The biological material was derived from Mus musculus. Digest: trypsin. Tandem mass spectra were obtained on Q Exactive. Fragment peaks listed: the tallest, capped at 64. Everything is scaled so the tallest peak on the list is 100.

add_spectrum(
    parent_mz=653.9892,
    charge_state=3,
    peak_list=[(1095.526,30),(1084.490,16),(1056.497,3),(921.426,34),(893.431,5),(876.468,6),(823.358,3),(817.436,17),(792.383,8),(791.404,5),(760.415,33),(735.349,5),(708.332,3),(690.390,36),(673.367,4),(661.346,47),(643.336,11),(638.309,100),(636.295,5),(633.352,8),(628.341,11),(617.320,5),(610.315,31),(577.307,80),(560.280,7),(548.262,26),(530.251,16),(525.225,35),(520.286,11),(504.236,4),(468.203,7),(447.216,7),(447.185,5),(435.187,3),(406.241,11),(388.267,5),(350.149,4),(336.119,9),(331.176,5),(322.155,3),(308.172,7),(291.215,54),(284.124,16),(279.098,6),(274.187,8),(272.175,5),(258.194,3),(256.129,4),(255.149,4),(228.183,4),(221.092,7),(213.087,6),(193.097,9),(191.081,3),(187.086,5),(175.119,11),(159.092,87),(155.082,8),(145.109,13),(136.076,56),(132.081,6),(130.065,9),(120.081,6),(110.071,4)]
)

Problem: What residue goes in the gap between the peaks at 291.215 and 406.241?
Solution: Gap of 115.026 observed, consistent with residue mass 115.027 for aspartate (D).

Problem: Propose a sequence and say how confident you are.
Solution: [+144.1021]-YC[+57.0215]GLPGEYWLGNDK[+144.1021] [99%]

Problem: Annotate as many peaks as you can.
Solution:
291.215 → y1 +K[+144.1021]
406.241 → y2 +D
520.286 → y3 +N
577.307 → y4 +G
690.390 → y5 +L
876.468 → y6 +W
308.172 → b1 +[+144.1021]-Y
468.203 → b2 +C[+57.0215]
525.225 → b3 +G
638.309 → b4 +L
792.383 → b6 +PG
921.426 → b7 +E
1084.490 → b8 +Y
274.187 → y1-NH3
560.280 → y4-NH3
673.367 → y5-NH3
610.315 → a4
893.431 → a7
1056.497 → a8
155.082 → int(PG)
284.124 → int(PGE)
322.155 → int(YW-CO)
350.149 → int(YW)
447.185 → int(PGEY)
136.076 → imm(Y)
159.092 → imm(W)
145.109 → cleaved tag

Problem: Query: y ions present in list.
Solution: y1, y2, y3, y4, y5 and y6.